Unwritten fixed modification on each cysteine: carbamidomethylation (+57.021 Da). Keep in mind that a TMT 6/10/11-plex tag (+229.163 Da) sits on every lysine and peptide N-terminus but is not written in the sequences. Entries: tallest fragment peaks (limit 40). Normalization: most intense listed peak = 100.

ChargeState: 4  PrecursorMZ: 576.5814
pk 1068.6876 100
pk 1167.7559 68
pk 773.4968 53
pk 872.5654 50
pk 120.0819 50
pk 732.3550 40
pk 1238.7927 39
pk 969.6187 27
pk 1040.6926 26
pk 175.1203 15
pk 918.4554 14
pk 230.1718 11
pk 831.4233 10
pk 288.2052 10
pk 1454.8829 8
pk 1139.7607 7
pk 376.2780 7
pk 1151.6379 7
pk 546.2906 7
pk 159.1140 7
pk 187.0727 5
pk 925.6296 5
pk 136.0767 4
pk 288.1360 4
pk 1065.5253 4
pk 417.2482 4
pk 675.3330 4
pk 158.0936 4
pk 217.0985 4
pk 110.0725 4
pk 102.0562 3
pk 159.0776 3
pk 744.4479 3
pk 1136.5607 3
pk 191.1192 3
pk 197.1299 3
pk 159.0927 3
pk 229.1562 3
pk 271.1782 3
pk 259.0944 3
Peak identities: 175.1203 y1 +R | 288.2052 y2 +L | 417.2482 y3 +E | 546.2906 y4 +E | 675.3330 y5 +E | 732.3550 y6 +G | 831.4233 y7 +V | 918.4554 y8 +S | 1065.5253 y9 +F | 1136.5607 y10 +A | 773.4968 b3 +AKD | 872.5654 b4 +V | 969.6187 b5 +P | 1068.6876 b6 +V | 1167.7559 b7 +V | 1238.7927 b8 +A | 158.0936 y1-NH3 | 271.1782 y2-NH3 | 1454.8829 b10-H2O | 1040.6926 a6 | 1139.7607 a7 | 159.0776 int GE-CO | 187.0727 int GE | 197.1299 int VP | 259.0944 int EE | 102.0562 imm. E | 120.0819 imm. F | 230.1718 cleaved tag
Likeliest peptide: AKDVPVVAFSVGEEELR, 99%
Modified residues: only the fixed ones
Formula: C98[13C]8H173N23[15N]2O31
Theoretical neutral mass: 2302.2938 Da
Precursor mass error: +1.1 ppm
Share of listed intensity explained: 91%
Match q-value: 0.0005
Observed mass: 2302.296 Da
Stretches of unproven order: A1-D3

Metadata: The specimen is from Cupriavidus necator H16. The sample: strain: H16; material: cells. Enzyme used for proteolysis: trypsin. Measurements were performed with Q Exactive as the instrument. Peaks come from MaxQuant's processed lists, in which most multiply charged fragments are given as 1+.